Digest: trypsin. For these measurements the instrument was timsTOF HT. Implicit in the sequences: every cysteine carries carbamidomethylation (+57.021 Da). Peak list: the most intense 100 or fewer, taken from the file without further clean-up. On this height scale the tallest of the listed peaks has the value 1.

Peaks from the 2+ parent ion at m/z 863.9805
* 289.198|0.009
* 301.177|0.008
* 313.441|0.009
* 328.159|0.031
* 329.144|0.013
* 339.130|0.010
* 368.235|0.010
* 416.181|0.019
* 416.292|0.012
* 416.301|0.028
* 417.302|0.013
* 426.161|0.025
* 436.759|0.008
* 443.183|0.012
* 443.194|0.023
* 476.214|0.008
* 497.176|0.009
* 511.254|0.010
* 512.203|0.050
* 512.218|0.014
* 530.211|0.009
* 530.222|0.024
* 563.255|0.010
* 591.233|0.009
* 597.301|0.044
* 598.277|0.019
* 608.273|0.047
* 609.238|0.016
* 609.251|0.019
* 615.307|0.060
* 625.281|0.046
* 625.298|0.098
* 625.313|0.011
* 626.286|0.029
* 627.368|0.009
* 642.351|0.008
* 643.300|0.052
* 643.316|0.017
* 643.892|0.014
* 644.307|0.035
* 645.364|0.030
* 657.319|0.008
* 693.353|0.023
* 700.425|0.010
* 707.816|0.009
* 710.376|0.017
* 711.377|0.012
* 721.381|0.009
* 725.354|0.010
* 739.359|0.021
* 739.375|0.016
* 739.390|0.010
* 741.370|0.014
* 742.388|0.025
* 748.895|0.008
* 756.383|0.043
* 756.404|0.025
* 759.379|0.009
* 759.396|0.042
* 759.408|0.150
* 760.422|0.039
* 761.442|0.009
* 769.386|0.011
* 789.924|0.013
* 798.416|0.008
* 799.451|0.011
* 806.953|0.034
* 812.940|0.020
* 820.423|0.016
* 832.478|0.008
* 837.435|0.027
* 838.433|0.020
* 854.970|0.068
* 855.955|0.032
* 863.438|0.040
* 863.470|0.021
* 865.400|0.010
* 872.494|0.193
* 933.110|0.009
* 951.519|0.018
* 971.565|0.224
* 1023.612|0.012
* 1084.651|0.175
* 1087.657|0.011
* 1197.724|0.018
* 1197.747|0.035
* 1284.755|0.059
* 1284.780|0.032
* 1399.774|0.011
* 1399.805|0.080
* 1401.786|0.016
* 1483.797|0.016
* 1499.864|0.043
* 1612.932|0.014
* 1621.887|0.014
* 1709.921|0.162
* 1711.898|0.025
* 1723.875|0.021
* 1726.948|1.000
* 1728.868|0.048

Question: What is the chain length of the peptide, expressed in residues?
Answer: Length: 15 residues.

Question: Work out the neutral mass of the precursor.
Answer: Subtract 1.00728 from the m/z and multiply the result by 2: 1725.946 Da.

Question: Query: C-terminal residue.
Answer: Arginine, symbol R.

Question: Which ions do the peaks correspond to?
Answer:
* 328.159 = b3
* 329.144 = NVD internal
* 416.301 = y3
* 417.302 = y3 13C
* 426.161 = b4-NH3
* 436.759 = y7(2+)
* 443.194 = b4
* 512.203 = b5-H2O
* 530.222 = b5
* 615.307 = a6
* 625.298 = b6-H2O
* 627.368 = y5-H2O
* 643.300 = b6
* 644.307 = b6 13C
* 645.364 = y5
* 739.359 = b7-NH3
* 742.388 = y6-NH3
* 756.383 = b7
* 759.408 = y6
* 806.953 = y14(2+)
* 837.435 = b8-H2O
* 838.433 = b8-H2O 13C
* 854.970 = p-H2O(2+)
* 872.494 = y7
* 951.519 = b9-NH3
* 971.565 = y8
* 1084.651 = y9
* 1197.724 = y10
* 1284.755 = y11
* 1399.805 = y12
* 1612.932 = y14
* 1726.948 = p

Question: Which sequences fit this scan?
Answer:
- NNVDSLIVINNDKLR (firm)

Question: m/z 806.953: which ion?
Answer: At m/z 806.953 the ion is y14(2+), which denotes the last 14 residues (NVDSLIVINNDKLR), charge 2+.

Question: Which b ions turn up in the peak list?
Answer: b3, b4, b5, b6 and b7.

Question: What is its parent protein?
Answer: Cell division protein FtsZ (ftsZ, A0A3M7TC26), residues 164 to 178.